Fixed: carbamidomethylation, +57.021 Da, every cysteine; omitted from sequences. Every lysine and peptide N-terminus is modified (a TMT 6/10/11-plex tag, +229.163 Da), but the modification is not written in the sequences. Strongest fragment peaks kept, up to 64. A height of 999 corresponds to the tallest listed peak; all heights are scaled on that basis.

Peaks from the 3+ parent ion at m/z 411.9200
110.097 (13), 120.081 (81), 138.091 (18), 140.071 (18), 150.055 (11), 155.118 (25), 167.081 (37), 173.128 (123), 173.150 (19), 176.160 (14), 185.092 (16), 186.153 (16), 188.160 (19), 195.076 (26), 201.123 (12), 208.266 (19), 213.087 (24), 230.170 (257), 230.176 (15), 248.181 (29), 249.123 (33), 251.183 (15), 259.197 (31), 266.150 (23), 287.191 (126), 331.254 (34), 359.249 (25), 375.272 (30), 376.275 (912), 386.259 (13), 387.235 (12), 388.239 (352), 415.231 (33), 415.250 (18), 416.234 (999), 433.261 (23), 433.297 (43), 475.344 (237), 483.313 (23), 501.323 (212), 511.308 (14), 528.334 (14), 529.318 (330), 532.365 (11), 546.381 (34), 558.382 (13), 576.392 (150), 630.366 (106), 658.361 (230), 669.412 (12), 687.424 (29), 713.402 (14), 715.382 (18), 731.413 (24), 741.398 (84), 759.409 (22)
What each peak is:
internal-TV-28 173.128
internal-TV 201.123
cleaved tag 230.170
a1 259.197
b1 287.191
y1-17 359.249
y1 376.275
a2 388.239
b2 416.234
y2 475.344
a3 501.323
b3-18 511.308
b3 529.318
y3-18 558.382
y3 576.392
a4 630.366
b4 658.361
y4-18 687.424
a5 731.413
b5-18 741.398
b5 759.409
Proposed sequence: GEIETVK
Assignment confidence: very high
Mods: only the fixed ones | Elemental formula: C49[13C]8H98N10[15N]2O17 | Theoretical neutral mass: 1232.7382 Da | Intensity explained: 84% | Cleavages seen: 6 of 6 | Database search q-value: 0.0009 | Observed mass: 1232.738 Da

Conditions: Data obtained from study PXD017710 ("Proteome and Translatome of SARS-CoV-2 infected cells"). The biological material was derived from Homo sapiens. Conditions of this sample: run type: fraction series; material: cells; fraction: 3. Peptides were generated by digestion with trypsin. Spectra from Q Exactive HF, fragmentation method HCD.